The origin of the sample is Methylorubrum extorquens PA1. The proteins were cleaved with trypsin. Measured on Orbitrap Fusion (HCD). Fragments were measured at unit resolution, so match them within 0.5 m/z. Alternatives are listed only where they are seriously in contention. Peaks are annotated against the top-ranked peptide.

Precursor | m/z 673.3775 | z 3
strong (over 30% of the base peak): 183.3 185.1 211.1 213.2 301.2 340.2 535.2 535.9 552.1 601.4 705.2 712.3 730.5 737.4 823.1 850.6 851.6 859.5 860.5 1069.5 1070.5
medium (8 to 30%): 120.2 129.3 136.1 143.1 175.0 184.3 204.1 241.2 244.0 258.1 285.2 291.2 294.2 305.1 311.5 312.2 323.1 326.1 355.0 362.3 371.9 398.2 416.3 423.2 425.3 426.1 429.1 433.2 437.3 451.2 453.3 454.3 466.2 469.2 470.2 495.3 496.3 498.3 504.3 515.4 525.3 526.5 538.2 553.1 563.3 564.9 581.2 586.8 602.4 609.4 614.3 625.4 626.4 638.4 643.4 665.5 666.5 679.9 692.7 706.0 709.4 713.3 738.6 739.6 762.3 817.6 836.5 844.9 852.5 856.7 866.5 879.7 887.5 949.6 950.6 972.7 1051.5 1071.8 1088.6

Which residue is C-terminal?
Residue: lysine (K).

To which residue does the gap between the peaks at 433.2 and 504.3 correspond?
The residue matching the gap of 71.1 is alanine (A), residue mass 71.0.

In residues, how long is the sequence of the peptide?
The peptide is 20 residues long.

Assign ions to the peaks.
291.2 -> y3, 362.3 -> y4, 433.2 -> y5, 504.3 -> y6, 601.4 -> y7, 301.2 -> y7++, 730.5 -> y8, 859.5 -> y9, 1069.5 -> y11, 535.2 -> y11++, 213.2 -> b2, 398.2 -> b4, 495.3 -> b5, 737.4 -> b7, 850.6 -> b8, 949.6 -> b9, 185.1 -> a2, 602.4 -> y7 isotope, 738.6 -> b7 isotope, 851.6 -> b8 isotope, 1070.5 -> y11 isotope

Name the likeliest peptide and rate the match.
IVGQPLEIVPLEEPAAASGK (prob. 99%)

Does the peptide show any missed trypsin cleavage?
None present.

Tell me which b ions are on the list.
b2, b4, b5, b7, b8 and b9.

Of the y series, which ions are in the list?
y3, y4, y5, y6, y7, y8, y9 and y11.

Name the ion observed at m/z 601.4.
The ion y7 accounts for m/z 601.4: the last 7 residues (PAAASGK), charge 1+.